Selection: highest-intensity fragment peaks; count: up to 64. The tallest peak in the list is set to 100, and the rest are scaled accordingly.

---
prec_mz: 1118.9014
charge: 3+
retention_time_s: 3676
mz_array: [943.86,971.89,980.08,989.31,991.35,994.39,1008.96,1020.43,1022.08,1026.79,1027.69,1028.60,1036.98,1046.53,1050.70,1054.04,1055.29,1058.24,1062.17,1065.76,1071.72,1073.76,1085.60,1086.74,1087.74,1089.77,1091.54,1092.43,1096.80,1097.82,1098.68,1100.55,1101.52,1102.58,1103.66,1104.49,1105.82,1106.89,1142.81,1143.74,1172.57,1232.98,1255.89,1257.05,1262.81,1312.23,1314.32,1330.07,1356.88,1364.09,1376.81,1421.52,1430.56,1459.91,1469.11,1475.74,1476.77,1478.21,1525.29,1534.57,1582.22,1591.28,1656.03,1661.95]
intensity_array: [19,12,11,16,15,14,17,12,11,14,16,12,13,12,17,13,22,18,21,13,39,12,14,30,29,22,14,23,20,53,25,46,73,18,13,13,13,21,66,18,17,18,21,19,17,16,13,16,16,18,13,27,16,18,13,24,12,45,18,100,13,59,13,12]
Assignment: ATM[Oxidation]ESHLDTPYNVPDVVITIANNDVDLIIR
Chance of being right: 0.90
Molecular formula: C146H236N38O50S
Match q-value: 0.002
Species: Homo sapiens
Peak assignments: 943.86 (b17++), 1050.70 (b19++), 1071.72 (y9), 1142.81 (y10 or b21++), 1255.89 (y11), 1262.81 (b11), 1314.32 (b24++), 1356.88 (y12), 1364.09 (b25++), 1376.81 (b12), 1421.52 (b26++), 1475.74 (b13), 1476.77 (b13 13C), 1534.57 (b28++), 1591.28 (b29++)

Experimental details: This one is from Homo sapiens. Sample conditions: strain: HEK293T; material: cells; treatment: bait: MALAT1-targeting guide RNA; method: CARPID proximity labelling, LC-MS/MS. Proteins were proteolysed with trypsin. Fragment m/z values are accurate only to about 0.5.